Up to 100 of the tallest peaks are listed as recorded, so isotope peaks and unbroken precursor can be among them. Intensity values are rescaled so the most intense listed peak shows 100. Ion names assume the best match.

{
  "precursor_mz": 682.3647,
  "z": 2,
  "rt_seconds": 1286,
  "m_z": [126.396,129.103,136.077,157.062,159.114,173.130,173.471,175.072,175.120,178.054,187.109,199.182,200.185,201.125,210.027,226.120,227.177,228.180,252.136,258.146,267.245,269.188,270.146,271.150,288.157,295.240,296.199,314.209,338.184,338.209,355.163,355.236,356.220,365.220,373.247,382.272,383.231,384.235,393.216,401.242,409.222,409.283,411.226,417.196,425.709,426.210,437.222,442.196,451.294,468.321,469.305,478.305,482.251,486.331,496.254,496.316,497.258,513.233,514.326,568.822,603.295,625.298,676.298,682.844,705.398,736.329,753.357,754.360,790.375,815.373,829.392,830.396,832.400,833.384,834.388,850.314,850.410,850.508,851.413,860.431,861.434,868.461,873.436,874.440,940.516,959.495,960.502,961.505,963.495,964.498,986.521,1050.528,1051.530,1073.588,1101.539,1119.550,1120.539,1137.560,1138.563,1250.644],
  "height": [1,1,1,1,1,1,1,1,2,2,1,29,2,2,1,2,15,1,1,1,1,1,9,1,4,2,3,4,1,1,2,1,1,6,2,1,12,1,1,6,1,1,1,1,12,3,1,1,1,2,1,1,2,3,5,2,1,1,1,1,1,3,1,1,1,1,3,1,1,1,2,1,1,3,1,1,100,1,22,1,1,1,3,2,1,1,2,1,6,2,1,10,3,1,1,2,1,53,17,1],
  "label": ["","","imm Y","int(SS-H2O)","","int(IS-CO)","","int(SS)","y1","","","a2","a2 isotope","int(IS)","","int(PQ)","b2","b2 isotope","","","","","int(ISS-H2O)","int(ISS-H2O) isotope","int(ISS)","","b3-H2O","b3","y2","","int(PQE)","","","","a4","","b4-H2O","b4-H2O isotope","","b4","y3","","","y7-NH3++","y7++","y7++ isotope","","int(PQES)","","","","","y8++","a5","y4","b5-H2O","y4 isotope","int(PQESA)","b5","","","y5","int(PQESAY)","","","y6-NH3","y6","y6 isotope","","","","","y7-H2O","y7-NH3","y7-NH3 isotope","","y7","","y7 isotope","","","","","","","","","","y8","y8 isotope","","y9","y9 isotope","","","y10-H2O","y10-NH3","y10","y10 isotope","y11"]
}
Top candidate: LISSLPQESAYR (prob. 0.99)
PTMs: none
Formula: C60H98N16O20
Error: +0.4 ppm
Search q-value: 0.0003
Protein: ATP synthase gamma chain (atpG, A0A6G7GQ44)
Location: 56-67
Protein's organism: Kuenenia stuttgartiensis
Observed mass: 1362.715 Da
Peptide ends: one end was not made by the enzyme
Order not fixed by the main ion series: none

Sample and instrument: The sample was prepared from Candidatus Kuenenia stuttgartensis. Sample details: run type: fraction series; strain: CSTR1; material: cell extract; extract: size exclusion fraction F3 (0.5 mL); fraction: F3. Peptides were produced with trypsin as the protease. Fragmentation by HCD; spectra measured on Orbitrap Fusion.